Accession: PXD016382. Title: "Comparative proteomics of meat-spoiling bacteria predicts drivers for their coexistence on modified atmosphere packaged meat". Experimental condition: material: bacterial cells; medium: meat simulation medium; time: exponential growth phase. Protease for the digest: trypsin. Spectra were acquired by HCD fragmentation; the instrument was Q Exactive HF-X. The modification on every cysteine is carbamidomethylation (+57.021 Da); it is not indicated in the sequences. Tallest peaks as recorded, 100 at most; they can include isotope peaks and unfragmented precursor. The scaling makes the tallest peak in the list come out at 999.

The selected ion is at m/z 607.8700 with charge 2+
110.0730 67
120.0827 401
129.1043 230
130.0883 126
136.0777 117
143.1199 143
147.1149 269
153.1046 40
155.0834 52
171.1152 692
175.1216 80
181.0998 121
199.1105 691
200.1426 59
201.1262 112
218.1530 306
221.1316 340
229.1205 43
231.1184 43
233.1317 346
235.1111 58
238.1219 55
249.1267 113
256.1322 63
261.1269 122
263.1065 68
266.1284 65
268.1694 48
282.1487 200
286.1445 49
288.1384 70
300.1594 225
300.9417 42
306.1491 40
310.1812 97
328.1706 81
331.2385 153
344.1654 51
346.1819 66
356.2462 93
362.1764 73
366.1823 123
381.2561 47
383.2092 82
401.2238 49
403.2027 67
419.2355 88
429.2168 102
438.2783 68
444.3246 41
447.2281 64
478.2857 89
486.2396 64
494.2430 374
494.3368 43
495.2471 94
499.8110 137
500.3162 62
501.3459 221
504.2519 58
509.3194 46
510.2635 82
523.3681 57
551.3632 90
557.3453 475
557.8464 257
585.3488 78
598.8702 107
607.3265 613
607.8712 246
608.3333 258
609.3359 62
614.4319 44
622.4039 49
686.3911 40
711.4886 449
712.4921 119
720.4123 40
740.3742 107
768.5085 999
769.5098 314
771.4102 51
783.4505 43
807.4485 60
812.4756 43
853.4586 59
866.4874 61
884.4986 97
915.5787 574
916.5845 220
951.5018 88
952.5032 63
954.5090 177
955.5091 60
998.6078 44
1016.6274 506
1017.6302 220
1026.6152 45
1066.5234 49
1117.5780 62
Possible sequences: {"TPTFGPIGLIAK": 0.99}
Chemical formula: C58H95N13O15
Calculated mass: 1213.7071 Da
Precursor error: +15.1 ppm
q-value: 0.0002
Observed mass: 1213.725 Da
Ion assignments:
mz,ion
768.5085,y8
171.1152,a2
199.1105,b2
915.5787,y9
1016.6274,y10
557.3453,y11^2+
711.4886,y7
120.0827,imm(F)
221.1316,internal TF-CO
769.5098,y8 isotope
218.1530,y2
147.1149,y1
557.8464,y11^2+ isotope
607.8712,p^2+
129.1043,y1-H2O
300.1594,b3
501.3459,y5
916.5845,y9 isotope
1017.6302,y10 isotope
282.1487,b3-H2O
331.2385,y3
499.8110,y10-H2O^2+
130.0883,y1-NH3
181.0998,b2-H2O
712.4921,y7 isotope
249.1267,internal TF
201.1262,y2-NH3
429.2168,b4-H2O
884.4986,b9
356.2462,y7^2+
419.2355,a4
328.1706,internal PTF-H2O
288.1384,internal TFG-H2O
403.2027,internal PTFG
346.1819,internal PTF
447.2281,b4
486.2396,b5-H2O
500.3162,y10-H2O^2+ isotope
866.4874,b9-H2O
200.1426,y2-H2O
504.2519,b5
155.0834,internal GP
771.4102,b8
268.1694,internal GPI
381.2561,internal PIGL
998.6078,y10-H2O
614.4319,y6
494.3368,internal PIGLI
444.3246,y4
306.1491,internal TFG